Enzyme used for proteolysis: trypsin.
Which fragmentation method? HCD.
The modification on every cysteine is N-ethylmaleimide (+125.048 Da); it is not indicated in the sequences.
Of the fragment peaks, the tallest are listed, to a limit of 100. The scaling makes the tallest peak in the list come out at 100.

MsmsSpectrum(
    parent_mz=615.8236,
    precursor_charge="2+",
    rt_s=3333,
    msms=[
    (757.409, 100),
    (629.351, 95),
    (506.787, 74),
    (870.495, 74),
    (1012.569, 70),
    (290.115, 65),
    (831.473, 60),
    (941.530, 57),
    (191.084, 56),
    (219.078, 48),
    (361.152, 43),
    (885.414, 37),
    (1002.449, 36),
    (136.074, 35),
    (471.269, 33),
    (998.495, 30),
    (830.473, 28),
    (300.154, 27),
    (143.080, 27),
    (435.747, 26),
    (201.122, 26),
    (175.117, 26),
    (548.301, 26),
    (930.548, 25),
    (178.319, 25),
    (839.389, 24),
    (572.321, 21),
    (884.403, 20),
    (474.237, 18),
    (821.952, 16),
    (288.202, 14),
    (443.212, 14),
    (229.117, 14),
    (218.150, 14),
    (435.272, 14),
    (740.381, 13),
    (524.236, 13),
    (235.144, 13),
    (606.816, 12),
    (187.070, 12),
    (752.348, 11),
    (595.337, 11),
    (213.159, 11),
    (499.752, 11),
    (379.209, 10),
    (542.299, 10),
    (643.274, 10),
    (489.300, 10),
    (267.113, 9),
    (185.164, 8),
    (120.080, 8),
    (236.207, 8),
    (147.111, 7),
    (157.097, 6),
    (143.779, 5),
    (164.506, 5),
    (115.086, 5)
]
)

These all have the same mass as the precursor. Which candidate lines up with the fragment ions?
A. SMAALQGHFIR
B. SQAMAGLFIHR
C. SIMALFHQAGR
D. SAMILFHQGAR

A: SMAALQGHFIR. A count of matched b and y ions gives 17 for A, 2 for B, 2 for C and 4 for D.

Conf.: 0.99
What each peak is: 757.41 [y6], 629.35 [y5], 506.79 [y9(2+)], 870.50 [y7], 1012.57 [y9], 290.12 [b3], 941.53 [y8], 191.08 [a2], 219.08 [b2], 361.15 [b4], 471.27 [y8(2+)], 143.08 [int(AA)], 435.75 [y7(2+)], 175.12 [y1], 572.32 [y4], 474.24 [b5], 288.20 [y2], 435.27 [y3], 740.38 [y6-NH3], 606.82 [precursor-H2O(2+)], 379.21 [y6(2+)], 120.08 [immonium F], 115.09 [int(AA-CO)]